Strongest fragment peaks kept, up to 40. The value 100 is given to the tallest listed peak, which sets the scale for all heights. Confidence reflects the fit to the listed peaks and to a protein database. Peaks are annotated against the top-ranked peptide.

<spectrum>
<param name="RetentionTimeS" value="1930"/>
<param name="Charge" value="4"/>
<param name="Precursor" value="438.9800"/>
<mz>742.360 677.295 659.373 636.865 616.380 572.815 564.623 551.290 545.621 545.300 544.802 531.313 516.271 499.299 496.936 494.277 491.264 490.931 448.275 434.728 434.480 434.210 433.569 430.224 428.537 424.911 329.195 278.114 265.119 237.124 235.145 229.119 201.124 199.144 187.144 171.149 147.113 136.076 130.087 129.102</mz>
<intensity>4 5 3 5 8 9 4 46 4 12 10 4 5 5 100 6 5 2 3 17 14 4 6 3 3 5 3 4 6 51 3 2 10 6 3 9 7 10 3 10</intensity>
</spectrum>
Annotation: 496.936 y13^3 | 237.124 a2 | 551.290 y14^3 | 434.728 p-17^4 | 434.480 p-18^4 | 136.076 immonium Y | 129.102 y1-18 | 201.124 LD-28 internal | 572.815 y10^2 | 147.113 y1 | 265.119 b2 | 636.865 y11^2 | 424.911 y11^3 | 516.271 y9^2 | 531.313 y5 | 659.373 y6 | 130.087 y1-17 | 229.119 LD internal
Peptide: TYSEKLDKEQAALEK, confident
Mods: none | Formula: C76H125N19O28 | Precursor mass error: -1.9 ppm | Backbone bonds with an ion: 8 of 14 | Species: Homo sapiens | Precursor neutral mass: 1751.891 Da | Order not fixed by the main ion series: S3-E4, D7-E9, A11-E14

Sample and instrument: Organism(s): Homo sapiens. Cleaved with trypsin. Precursors were fragmented using HCD.